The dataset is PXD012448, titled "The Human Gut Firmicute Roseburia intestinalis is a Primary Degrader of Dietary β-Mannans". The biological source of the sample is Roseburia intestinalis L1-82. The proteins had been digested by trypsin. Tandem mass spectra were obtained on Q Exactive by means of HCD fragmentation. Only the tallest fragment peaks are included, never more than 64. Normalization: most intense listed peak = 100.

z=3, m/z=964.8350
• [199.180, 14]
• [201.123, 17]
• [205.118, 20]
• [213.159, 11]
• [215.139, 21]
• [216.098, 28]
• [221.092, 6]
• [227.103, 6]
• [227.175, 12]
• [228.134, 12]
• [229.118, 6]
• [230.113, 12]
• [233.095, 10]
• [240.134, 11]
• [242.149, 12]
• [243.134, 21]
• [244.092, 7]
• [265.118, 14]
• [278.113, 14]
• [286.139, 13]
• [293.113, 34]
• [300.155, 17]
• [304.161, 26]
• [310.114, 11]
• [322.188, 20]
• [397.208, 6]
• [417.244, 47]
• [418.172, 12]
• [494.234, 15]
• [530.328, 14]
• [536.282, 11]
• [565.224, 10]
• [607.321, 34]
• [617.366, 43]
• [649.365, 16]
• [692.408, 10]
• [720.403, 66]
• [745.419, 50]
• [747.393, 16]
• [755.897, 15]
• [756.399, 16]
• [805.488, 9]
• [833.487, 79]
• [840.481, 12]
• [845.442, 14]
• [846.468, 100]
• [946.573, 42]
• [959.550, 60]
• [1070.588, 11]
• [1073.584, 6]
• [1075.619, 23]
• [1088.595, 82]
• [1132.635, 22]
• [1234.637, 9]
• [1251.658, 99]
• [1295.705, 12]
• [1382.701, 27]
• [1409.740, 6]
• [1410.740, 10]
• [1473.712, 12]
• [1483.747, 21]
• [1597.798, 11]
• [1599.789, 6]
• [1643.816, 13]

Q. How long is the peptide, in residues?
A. Peptide length = 25 residues.

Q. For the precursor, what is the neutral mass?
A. 2891.483 Da, where the mass equals 3 times (m/z − 1.00728).

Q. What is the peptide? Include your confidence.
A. ALHGDLLLIEGYNTMYEITQSILER
Estimated probability: 0.99

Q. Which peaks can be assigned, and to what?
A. 304.161 [y2] | 417.244 [y3] | 530.328 [y4] | 617.366 [y5] | 745.419 [y6] | 846.468 [y7] | 959.550 [y8] | 1088.595 [y9] | 1251.658 [y10] | 1382.701 [y11] | 1483.747 [y12] | 1597.798 [y13] | 322.188 [b3] | 494.234 [b5] | 607.321 [b6] | 720.403 [b7] | 833.487 [b8] | 946.573 [b9] | 1075.619 [b10] | 1132.635 [b11] | 1295.705 [b12] | 1409.740 [b13] | 755.897 [b14^2] | 1070.588 [y9-H2O] | 536.282 [y9-NH3^2] | 1234.637 [y10-NH3] | 747.393 [b14-NH3^2] | 692.408 [a7] | 805.488 [a8] | 199.180 [LL-CO internal] | 201.123 [SI internal] | 215.139 [IT internal] | 216.098 [NT internal] | 221.092 [GY internal] | 227.175 [LL internal] | 229.118 [DL internal] | 230.113 [TQ internal] | 233.095 [TM internal] | 243.134 [IE internal] | 265.118 [YE-CO internal] | 278.113 [YN internal] | 286.139 [GDL internal] | 293.113 [YE internal] | 300.155 [IEG internal] | 310.114 [HGD internal] | 756.399 [b14^2 13C] | 1410.740 [b13 13C]

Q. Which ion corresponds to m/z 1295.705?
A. m/z: 1295.705 | Ion: b12 | Description: the first 12 residues (ALHGDLLLIEGY), charge 1+